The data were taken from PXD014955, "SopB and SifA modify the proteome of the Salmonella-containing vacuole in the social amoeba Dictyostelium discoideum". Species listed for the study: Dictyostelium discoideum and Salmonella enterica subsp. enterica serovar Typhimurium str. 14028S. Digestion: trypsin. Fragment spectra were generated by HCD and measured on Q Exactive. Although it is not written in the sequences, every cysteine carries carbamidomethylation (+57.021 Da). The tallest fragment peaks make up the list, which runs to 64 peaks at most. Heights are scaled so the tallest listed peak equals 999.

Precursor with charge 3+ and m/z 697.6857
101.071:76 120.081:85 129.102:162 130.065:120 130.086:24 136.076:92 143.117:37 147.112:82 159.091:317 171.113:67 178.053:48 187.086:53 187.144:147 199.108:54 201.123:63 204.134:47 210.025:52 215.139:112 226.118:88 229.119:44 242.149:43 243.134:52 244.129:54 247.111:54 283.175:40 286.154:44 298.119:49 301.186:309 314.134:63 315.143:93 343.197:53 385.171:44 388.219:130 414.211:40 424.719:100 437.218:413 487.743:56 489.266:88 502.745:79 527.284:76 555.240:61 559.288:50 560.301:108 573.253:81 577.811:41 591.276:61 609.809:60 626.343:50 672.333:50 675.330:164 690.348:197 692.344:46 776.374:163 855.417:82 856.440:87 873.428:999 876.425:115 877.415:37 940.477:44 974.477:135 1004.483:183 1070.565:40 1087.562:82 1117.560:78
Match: DKTVM(ox)VWQLTPTDATSPGK
ID confidence: near certain
Modifications: oxidation on M5; Calculated mass: 2090.0354 Da; Mass error: -0.1 ppm; Bond coverage: 15 of 18; Source protein: Small ribosomal subunit protein RACK1 (gpbB, P46800); Residues: 43-61; Neutral mass: 2090.035 Da; Stretches of unproven order: D1-K2, T3-M5
Marked peaks:
873.43 → y9
437.22 → y9++
159.09 → imm. W
301.19 → y3
690.35 → b6
1004.48 → b8
675.33 → y7
776.37 → y8
129.10 → y1-H2O
187.14 → internal LT-CO
974.48 → y10
388.22 → y4
876.43 → b7
215.14 → internal LT
560.30 → y6
315.14 → internal WQ
489.27 → y5
226.12 → b2-H2O
855.42 → y9-H2O
1087.56 → y11
147.11 → y1
573.25 → internal PTDATS
502.75 → b8++
1117.56 → b9
101.07 → imm. Q
527.28 → b5-CH4SO
171.11 → internal TP-CO
201.12 → internal TV
314.13 → internal PTD
591.28 → b5
609.81 → b10++
487.74 → y10++
199.11 → internal TP
244.13 → b2
247.11 → internal VM(ox)
343.20 → internal QLT
559.29 → b9++
672.33 → b6-H2O
204.13 → y2
692.34 → y13-H2O++
385.17 → internal PTDA
286.15 → internal VW
242.15 → internal QL
414.21 → internal VWQ
283.18 → y3-H2O
130.09 → y1-NH3